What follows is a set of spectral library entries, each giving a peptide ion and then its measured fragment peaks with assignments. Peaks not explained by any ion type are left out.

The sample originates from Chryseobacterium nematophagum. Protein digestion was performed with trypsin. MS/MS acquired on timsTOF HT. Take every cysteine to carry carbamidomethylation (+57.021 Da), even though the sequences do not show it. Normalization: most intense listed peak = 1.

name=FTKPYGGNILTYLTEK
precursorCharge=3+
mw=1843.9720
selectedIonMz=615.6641
mz;Abund;Annotation
249.123;0.039;b2
377.203;0.167;y3
424.702;0.044;b8-NH3^2
433.215;0.074;b8^2
479.247;0.060;internal TYLT
489.757;0.049;b9^2
537.789;0.034;b10-NH3^2
588.314;0.035;b11-NH3^2
596.825;0.050;b11^2
602.292;0.044;internal PYGGNI
653.354;0.316;y5
694.351;0.046;b6
725.890;0.037;b13-H2O^2
736.401;0.031;y6-H2O
751.383;0.148;b7
754.394;1.000;y6
789.934;0.034;y14-H2O^2
798.930;0.087;y14^2
847.395;0.082;b8-H2O
865.422;0.740;b8
867.480;0.875;y7
950.507;0.190;a9
978.505;0.262;b9
1697.921;0.083;y15
Match confidence: 99%

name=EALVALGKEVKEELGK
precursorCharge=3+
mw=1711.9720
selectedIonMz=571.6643
mz;Abund;Annotation
314.175;0.039;b3
395.229;0.060;b4-H2O
558.815;0.198;y10^2
575.304;0.078;y5
700.413;0.355;y13^2
703.396;0.049;y6
792.477;0.056;y15^2
913.506;0.051;y8-H2O
931.508;0.097;y8
1116.627;0.369;y10
1229.712;0.335;y11
1300.750;1.000;y12
1399.819;0.508;y13
1512.907;0.236;y14
1566.888;0.065;b15
Match confidence: 99%

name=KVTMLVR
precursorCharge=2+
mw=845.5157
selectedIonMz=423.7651
mz;Abund;Annotation
370.246;0.019;y3-NH3
387.273;0.036;y3
445.248;0.041;internal VTML
501.287;0.013;y4-NH3
518.314;0.098;y4
573.344;0.030;b5
619.362;1.000;y5
718.431;0.604;y6
Match confidence: 98%